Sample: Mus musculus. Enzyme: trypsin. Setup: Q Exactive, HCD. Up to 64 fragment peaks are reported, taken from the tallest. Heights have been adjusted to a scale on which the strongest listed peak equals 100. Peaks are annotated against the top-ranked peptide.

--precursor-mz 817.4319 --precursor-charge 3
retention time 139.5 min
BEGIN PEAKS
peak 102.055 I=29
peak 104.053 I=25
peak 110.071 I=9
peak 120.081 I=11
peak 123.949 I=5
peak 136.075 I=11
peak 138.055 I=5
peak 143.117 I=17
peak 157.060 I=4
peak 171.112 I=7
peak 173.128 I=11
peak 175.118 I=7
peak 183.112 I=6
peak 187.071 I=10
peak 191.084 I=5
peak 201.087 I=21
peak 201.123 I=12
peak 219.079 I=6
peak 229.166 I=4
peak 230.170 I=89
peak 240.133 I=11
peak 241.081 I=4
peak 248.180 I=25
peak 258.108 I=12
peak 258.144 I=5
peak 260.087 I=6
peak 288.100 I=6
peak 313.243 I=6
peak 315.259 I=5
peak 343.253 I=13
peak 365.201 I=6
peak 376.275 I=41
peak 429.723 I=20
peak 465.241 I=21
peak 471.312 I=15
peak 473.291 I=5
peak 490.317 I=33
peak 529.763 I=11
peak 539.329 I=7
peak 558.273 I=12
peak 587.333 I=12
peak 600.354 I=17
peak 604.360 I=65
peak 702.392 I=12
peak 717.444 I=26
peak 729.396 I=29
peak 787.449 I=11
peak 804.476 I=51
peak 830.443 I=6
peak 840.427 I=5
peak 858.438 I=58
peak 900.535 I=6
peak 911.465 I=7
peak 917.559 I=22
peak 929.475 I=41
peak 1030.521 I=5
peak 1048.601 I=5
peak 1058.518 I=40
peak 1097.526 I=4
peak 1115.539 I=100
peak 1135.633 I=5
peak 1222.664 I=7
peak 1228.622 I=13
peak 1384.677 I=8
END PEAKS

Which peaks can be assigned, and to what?
376.275 y1; 490.317 y2; 604.360 y3; 717.444 y4; 804.476 y5; 917.559 y6; 1048.601 y7; 1135.633 y8; 1222.664 y9; 343.253 b1; 471.312 b2; 600.354 b3; 729.396 b4; 858.438 b5; 929.475 b6; 1058.518 b7; 1115.539 b8; 1228.622 b9; 473.291 y2-NH3; 587.333 y3-NH3; 787.449 y5-NH3; 900.535 y6-NH3; 840.427 b5-H2O; 911.465 b6-H2O; 1097.526 b8-H2O; 1384.677 b11-H2O; 315.259 a1; 830.443 a5; 1030.521 a7; 143.117 internal GI-CO; 171.112 internal GI; 173.128 internal IS-CO; 183.112 internal IS-H2O; 187.071 internal EG; 191.084 internal SM-CO; 201.087 internal EA; 201.123 internal IS; 219.079 internal SM; 240.133 internal GIS-H2O; 258.108 internal QE; 258.144 internal GIS; 102.055 immonium E; 104.053 immonium M; 230.170 cleaved tag

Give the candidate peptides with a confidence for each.
[+229.1629]-IQEEEAEGISSMLSLNNK[+229.1629]
Confidence: 99%
Next best: -